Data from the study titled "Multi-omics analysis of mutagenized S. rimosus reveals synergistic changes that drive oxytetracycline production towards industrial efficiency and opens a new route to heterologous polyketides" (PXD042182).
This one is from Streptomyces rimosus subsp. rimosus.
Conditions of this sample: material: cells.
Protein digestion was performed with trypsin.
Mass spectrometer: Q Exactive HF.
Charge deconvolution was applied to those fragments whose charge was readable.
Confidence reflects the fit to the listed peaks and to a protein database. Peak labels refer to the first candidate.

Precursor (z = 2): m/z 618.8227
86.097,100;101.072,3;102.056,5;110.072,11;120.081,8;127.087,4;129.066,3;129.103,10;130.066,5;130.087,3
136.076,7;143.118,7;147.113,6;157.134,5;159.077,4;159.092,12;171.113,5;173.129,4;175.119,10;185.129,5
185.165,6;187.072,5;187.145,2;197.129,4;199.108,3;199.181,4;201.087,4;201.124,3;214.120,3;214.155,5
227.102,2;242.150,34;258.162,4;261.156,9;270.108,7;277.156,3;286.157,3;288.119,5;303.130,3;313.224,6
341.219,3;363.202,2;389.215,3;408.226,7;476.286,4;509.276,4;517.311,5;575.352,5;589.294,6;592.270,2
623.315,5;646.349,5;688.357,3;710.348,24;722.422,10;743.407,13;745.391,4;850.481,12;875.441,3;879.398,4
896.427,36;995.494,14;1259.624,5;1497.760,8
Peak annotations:
y1 +K: 147.113
y2 +N: 261.156
y3 +F: 408.226
y4 +T: 509.276
y5 +N: 623.315
y6 +S: 710.348
y7 +W: 896.427
y8 +V: 995.494
b2 +AG: 129.066
b3 +I: 242.150
b4 +V: 341.219
y1-H2O: 129.103
y1-NH3: 130.087
y7-NH3: 879.398
a2: 101.072
a3: 214.155
a4: 313.224
internal GI-CO: 143.118
internal GI: 171.113
internal VW-CO: 258.162
internal VW: 286.157
internal SNT: 303.130
imm(L/I): 86.097
imm(F): 120.081
imm(W): 159.092
Potential peptides:
#1 AGIVWSNTFNK	near certain
Formula: C57H85N15O16
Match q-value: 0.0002
From protein: Aldehyde dehydrogenase AldA (aldA, A0ABY3YZF7)
Residues: 436-446
Organism: Streptomyces rimosus
Order not shown by the fragments: A1-G2